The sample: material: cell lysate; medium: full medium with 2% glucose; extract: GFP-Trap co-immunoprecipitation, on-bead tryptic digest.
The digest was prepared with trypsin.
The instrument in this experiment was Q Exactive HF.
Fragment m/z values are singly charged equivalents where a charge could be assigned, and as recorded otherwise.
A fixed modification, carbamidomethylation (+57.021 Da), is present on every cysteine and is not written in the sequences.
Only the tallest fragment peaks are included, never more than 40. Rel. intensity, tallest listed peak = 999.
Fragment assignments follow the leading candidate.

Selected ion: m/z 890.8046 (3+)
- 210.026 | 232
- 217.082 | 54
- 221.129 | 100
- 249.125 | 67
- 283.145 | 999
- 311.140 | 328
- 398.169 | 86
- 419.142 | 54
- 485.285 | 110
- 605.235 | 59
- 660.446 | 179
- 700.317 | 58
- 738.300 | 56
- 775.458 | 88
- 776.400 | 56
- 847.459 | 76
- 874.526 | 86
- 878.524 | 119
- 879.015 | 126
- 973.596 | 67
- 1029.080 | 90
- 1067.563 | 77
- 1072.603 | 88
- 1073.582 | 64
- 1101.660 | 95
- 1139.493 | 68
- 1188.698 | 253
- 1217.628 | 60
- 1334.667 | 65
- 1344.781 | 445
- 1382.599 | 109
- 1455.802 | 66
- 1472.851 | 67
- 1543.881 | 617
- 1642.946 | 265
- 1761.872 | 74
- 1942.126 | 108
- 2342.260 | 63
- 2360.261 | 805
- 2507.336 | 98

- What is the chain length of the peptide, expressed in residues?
  It contains 26 residues.

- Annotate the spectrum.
  660.446  y6
775.458  y7
874.526  y8
973.596  y9
1101.660  y11
1188.698  y12
1344.781  y14
1472.851  y15
1543.881  y16
1642.946  y17
878.524  y18²⁺
1942.126  y20
1029.080  y21²⁺
1072.603  y22²⁺
2360.261  y24
2507.336  y25
311.140  b2
398.169  b3
1455.802  y15-NH3
2342.260  y24-H2O
283.145  a2
217.082  int(SE)
419.142  int(SESD)

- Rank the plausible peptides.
  YFSESDSVLVAQGVSGAVVDKGSIKK
Estimated confidence: secure
Could also be: none in contention

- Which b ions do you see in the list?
  b2 and b3.

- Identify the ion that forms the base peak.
  The peak at m/z 283.145 is a2: the first 2 residues (YF), charge 1+, minus CO.

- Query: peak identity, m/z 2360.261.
  mz=2360.261; ion=y24; description=the last 24 residues (SESDSVLVAQGVSGAVVDKGSIKK), charge 1+

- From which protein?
  Inosine-5'-monophosphate dehydrogenase 2 (IMD2, P38697, Saccharomyces cerevisiae), residues 438 to 463 (not unique: other genes encoding it, 3).